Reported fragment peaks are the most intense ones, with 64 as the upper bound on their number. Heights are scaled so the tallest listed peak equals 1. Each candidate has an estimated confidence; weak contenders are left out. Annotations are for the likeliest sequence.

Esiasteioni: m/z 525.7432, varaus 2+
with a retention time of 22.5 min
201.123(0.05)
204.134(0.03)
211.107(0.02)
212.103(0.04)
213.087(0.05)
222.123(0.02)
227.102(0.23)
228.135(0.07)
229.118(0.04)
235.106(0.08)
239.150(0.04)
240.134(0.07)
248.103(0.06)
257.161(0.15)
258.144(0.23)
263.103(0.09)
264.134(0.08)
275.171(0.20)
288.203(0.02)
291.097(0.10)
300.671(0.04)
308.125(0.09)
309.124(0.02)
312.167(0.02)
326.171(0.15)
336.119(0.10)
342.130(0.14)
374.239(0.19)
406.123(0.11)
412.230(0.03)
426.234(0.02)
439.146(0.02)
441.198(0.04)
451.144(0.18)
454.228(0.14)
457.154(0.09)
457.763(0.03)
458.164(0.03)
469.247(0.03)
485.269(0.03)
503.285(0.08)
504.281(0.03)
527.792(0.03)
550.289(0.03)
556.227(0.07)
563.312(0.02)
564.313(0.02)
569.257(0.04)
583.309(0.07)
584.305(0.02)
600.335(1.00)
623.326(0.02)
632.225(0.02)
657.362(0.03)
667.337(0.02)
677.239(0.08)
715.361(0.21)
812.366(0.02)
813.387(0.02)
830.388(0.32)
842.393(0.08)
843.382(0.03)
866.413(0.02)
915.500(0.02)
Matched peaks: internal-EV-CO at 201.123; internal-EV-H2O at 211.107; internal-DP at 213.087; internal-PE at 227.102; internal-VQ at 228.135; internal-EV at 229.118; y2-H2O at 257.161; y2-NH3 at 258.144; y2 at 275.171; y5^2 at 300.671; a2 at 308.125; internal-PEV at 326.171; b2 at 336.119; internal-DPE at 342.130; y3 at 374.239; internal-DPEV at 441.198; b3 at 451.144; internal-PEVQ at 454.228; internal-DDPE at 457.154; y4-H2O at 485.269; y4 at 503.285; y5-NH3 at 583.309; y5 at 600.335; b5 at 677.239; y6 at 715.361; y7 at 830.388
Proposed peptide: [Carbamidomethyl]-YDDPEVQK
ID confidence: probable, 90%
Also possible: n/a
Theoretical neutral mass: 1049.4666 Da
Mass error: +5.0 ppm
Backbone bonds with an ion: 6 of 7
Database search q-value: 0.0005
Source protein: Stress-70 protein, mitochondrial (HSPA9, P38646)
Position in protein: 128-135
Organism: Homo sapiens
Measured neutral mass: 1049.472 Da
Order not fixed by the main ion series: Q7-K8

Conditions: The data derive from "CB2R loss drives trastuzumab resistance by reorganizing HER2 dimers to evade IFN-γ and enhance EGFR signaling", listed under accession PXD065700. In terms of species, the sample is from Homo sapiens. Experimental condition: strain: HEK293T; material: cells; genotype: HER2 overexpression. The digest was prepared with trypsin. Fragmentation: HCD; instrument: Q Exactive.